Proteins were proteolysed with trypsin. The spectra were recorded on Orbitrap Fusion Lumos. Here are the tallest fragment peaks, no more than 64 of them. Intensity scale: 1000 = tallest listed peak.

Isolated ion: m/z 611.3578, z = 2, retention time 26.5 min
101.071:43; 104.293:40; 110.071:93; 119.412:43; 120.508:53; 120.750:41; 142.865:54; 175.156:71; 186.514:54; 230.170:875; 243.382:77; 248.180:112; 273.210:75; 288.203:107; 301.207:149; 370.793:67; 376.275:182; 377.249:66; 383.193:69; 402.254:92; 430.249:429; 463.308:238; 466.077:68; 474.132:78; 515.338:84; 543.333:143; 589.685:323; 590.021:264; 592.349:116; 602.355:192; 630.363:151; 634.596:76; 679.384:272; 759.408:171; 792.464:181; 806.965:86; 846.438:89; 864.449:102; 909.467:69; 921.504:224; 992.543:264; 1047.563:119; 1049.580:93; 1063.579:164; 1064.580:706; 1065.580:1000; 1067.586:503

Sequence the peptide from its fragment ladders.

Precursor (2+) at m/z 611.3578: neutral mass 1220.701 Da.

In the y series, reading runs from the C-terminus and begins at water plus a proton (19.018):
y1 376.275: +357.257 = K(+229.16)
y2 463.308: +87.033 = S
y3 592.349: +129.041 = E
y4 679.384: +87.035 = S
y5 792.464: +113.080 = L/I
y6 921.504: +129.040 = E
Remainder from the last y ion to MH+: 300.20 = A with the terminal +229.16

Beginning at a proton (1.007), read the b ions from the N-terminus:
b1 301.207: +300.200 = A with the terminal +229.16
b2 430.249: +129.042 = E
b3 543.333: +113.084 = L/I
b4 630.363: +87.030 = S
b5 759.408: +129.045 = E
b6 846.438: +87.030 = S
From the last b ion to the whole peptide (MH+ - H2O): 357.26 = K(+229.16)

The sequence assigned to this spectrum is (+229.16)-AELSESK(+229.16), and its computed mass is 1220.702 Da. Caveat: nothing in these steps tells L from I.

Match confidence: 99%
Fragment ions: 230.170: whole tag, 273.210: a1, 301.207: b1, 376.275: y1, 402.254: a2, 430.249: b2, 463.308: y2, 515.338: a3, 543.333: b3, 592.349: y3, 602.355: parent-H2O 2+, 630.363: b4, 679.384: y4, 759.408: b5, 792.464: y5, 846.438: b6, 921.504: y6